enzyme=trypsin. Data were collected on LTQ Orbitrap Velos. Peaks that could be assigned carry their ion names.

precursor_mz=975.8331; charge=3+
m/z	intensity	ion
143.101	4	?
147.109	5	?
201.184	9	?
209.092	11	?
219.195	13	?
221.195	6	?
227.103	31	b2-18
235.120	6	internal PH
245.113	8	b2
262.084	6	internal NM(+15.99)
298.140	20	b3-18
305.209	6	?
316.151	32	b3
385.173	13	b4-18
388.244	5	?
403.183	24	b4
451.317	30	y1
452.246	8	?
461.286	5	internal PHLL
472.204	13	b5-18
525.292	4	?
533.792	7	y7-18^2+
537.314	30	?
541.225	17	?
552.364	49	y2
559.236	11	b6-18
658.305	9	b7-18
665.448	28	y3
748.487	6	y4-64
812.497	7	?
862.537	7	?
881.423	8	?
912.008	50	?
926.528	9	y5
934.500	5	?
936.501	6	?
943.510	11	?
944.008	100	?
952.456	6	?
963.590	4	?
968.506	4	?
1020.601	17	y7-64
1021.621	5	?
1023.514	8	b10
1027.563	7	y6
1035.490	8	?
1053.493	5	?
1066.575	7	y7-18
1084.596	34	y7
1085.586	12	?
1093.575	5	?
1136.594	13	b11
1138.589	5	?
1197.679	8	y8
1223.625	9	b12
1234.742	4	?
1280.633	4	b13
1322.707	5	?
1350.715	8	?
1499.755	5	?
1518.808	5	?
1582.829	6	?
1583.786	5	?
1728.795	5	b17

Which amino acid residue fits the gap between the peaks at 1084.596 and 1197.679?
It works out to 113.083, which fits leucine or isoleucine (L/I) (residue mass 113.084).

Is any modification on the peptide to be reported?
Yes, specifically acetylation on the N-terminus, oxidation on M14, oxidation on M22 and an iTRAQ 8-plex tag on K25.

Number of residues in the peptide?
It contains 25 residues.

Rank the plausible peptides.
(+42.01)-TTASSSVPHLLSGM(+15.99)EATLGTNM(+15.99)LTK(+304.21) (99%)